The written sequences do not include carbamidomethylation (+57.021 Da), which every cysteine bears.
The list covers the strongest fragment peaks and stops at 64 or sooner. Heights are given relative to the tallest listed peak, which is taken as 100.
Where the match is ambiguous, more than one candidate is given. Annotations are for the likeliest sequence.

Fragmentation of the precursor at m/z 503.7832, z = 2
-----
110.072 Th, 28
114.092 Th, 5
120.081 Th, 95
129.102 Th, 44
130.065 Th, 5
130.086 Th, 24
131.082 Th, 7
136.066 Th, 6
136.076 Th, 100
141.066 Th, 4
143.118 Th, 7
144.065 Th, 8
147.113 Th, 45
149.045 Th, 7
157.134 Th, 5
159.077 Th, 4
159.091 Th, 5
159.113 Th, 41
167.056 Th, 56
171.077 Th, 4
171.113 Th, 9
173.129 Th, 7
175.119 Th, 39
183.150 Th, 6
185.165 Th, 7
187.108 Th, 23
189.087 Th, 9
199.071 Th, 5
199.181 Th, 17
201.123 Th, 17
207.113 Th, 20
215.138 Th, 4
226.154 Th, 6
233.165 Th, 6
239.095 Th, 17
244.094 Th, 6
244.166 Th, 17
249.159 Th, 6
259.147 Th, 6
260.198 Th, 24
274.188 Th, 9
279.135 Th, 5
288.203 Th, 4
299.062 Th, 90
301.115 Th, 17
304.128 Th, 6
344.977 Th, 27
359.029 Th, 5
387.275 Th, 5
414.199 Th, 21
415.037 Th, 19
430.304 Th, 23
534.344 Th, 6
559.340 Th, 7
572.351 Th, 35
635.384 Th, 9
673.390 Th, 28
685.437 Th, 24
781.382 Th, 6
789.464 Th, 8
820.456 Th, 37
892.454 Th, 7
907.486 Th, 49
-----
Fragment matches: 120.081 [immonium F], 907.486 [y8+], 147.113 [y1+], 129.102 [y1-H2O+], 159.113 [a2+], 820.456 [y7+], 673.390 [y6+], 260.198 [y2+], 130.086 [y1-NH3+], 430.304 [y4+], 187.108 [b2+], 414.199 [int. NEGI], 301.115 [int. NEG], 559.340 [y5+]
Assignment: VSFNEGIIK (99%)
Modified residues: none
Chemical formula: C46H75N11O14
Error: +2.3 ppm
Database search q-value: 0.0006
Protein match: beta-galactosidase (A0A3Q7HJ31)
Location: 445-453
Taxon: Solanum lycopersicum
Residues the ladder does not order: G6-I7

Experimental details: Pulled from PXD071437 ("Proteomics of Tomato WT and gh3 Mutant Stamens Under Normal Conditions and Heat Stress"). The sample is from Solanum lycopersicum. Sample details: strain: Micro-Tom; material: stamens from 10 mm floral buds. Digest: trypsin. Spectra from Q Exactive.